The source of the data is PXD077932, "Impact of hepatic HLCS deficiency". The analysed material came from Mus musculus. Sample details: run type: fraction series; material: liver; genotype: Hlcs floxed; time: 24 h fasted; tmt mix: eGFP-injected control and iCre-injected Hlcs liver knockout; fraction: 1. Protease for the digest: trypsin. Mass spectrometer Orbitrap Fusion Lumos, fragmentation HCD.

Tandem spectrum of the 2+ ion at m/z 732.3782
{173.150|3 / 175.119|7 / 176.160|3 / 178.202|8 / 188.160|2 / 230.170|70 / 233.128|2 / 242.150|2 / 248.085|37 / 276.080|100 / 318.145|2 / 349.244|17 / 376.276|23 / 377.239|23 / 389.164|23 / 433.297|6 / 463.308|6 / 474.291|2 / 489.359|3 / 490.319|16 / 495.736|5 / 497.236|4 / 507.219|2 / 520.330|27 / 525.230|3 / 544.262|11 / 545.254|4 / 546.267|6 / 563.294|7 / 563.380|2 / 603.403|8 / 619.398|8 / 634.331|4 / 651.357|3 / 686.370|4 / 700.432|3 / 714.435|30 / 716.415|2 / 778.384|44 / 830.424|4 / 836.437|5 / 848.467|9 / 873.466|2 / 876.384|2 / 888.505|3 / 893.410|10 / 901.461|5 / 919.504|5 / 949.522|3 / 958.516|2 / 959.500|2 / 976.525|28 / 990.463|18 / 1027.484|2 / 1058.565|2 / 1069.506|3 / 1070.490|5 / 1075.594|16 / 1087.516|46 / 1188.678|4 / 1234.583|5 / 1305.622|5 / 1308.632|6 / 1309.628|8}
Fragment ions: [(175.119, "y1 +R"), (563.294, "y5"), (634.331, "y6 +A"), (778.384, "y8 +GS"), (893.410, "y9 +D"), (990.463, "y10 +P"), (495.736, "y10 2+"), (1087.516, "y11 +P"), (544.262, "y11 2+"), (377.239, "b1 +(+229.16)-F"), (474.291, "b2 +P"), (686.370, "b4 +PD"), (830.424, "b6 +GS"), (901.461, "b7 +A"), (546.267, "y5-NH3"), (876.384, "y9-NH3"), (1069.506, "y11-H2O"), (1070.490, "y11-NH3"), (349.244, "a1"), (873.466, "a7"), (318.145, "int PYG"), (525.230, "int PPDGSA"), (230.170, "intact tag")]
Peptide: (+229.16)-FPPDGSAPYGAR
ID confidence: near certain, 99%
Monoisotopic mass: 1462.7408 Da; Share of listed intensity explained: 41%; Protein match: Fructose-1,6-bisphosphatase 1 (Fbp1, Q9QXD6); Location: 233-244; Organism: Mus musculus; Observed mass: 1462.742 Da; Stretches of unproven order: G5-S6, P8-A11